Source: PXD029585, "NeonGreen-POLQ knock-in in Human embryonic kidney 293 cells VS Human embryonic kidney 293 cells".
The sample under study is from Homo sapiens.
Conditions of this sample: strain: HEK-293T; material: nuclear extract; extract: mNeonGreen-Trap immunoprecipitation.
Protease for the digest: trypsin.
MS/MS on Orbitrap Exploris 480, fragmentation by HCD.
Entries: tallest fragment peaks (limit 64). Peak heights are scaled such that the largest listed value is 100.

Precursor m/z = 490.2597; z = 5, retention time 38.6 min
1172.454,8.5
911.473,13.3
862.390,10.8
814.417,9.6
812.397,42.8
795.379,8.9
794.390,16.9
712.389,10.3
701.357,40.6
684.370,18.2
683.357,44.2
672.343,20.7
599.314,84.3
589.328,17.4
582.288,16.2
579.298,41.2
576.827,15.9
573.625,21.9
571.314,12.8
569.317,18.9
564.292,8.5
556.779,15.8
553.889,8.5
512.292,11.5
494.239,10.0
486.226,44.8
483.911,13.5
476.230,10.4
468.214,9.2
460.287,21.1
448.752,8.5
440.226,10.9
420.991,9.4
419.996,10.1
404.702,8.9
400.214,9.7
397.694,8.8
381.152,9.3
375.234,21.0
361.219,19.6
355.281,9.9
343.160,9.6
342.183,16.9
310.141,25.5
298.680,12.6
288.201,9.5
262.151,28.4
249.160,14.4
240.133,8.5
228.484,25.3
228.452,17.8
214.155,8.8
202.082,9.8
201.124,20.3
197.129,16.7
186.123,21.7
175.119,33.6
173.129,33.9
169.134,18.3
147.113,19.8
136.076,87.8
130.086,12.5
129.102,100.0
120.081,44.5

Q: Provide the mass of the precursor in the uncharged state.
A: Result 2446.262 Da; calc: (m/z − 1.00728) × 5.

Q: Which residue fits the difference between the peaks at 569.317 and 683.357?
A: The gap equals 114.040 and corresponds to asparagine (N), which has a residue mass of 114.043.

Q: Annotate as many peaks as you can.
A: b2-H2O++ (120.08), int LS-CO (173.13), y1+ (175.12), int GK (186.12), int LS (201.12), int SN (202.08), b2-NH3+ (240.13), y2+ (262.15), y6++ (342.18), int NDI (343.16), y3+ (375.23), y7-H2O++ (397.69), b4-H2O+ (468.21), b4+ (486.23), y4+ (512.29), y10++ (556.78), y5+ (569.32), y16+++ (579.30), b5-NH3+ (582.29), b5+ (599.31), y6+ (683.36), y7-H2O+ (794.39), y7-NH3+ (795.38), y7+ (812.40), y8+ (911.47)

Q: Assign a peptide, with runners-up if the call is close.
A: KQNDIIPGKNNLSNVENGHLSR, high, 99%

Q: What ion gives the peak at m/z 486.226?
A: m/z 486.226 corresponds to b4+, i.e. the first 4 residues (KQND), charge 1+.

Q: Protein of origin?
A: SMC5-SMC6 complex localization factor protein 2 (SLF2, Q8IX21), residues 291 to 312.